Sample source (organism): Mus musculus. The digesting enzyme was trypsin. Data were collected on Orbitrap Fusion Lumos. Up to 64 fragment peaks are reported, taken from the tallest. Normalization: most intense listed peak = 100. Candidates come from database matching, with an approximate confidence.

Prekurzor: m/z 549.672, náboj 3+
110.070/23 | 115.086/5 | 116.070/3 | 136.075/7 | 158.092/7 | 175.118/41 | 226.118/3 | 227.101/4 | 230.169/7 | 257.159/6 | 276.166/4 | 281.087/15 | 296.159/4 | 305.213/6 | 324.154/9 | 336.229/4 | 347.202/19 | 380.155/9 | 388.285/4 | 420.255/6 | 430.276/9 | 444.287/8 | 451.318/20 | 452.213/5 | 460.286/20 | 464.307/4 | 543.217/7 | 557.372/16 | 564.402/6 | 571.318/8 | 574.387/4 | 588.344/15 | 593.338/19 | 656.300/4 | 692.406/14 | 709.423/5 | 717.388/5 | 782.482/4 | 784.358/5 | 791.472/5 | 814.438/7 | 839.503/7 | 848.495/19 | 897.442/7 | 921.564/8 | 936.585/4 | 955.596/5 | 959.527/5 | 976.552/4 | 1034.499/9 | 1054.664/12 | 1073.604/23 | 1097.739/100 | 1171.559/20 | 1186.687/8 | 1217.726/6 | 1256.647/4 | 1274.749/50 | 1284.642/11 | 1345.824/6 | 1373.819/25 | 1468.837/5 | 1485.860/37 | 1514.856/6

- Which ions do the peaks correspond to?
  y1 +R (175.12); y4 +GVV (430.28); y5 +Y (593.34); y6 +V (692.41); y7 +V (791.47); y8 +G (848.50); y9 +Q (976.55); y10 +P (1073.60); y11 +L (1186.69); b3 2+ +[TMTpro]-RLP (336.23); b6 +QGV (955.60); b7 +V (1054.66); b8 +Y (1217.73); b9 +G (1274.75); b10 +V (1373.82); y1-NH3 (158.09); y2-NH3 (257.16); y9-NH3 (959.53); b2-NH3 (557.37); b4-NH3 (782.48); b5-NH3 (839.50); b5-NH3 2+ (420.26); a10 (1345.82); internal-PQ (226.12); imm. Y (136.08); cleaved tag (305.21)

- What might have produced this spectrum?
  1) [TMTpro]-RLPQGVVYGVVR (very high)

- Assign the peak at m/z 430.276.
  Peak m/z 430.276 -> y4: the last 4 residues (GVVR), charge 1+.

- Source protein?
  Myocardial zonula adherens protein (Myzap, Q3UIJ9), residues 66 to 77.

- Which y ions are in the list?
  y1, y4, y5, y6, y7, y8, y9, y10 and y11.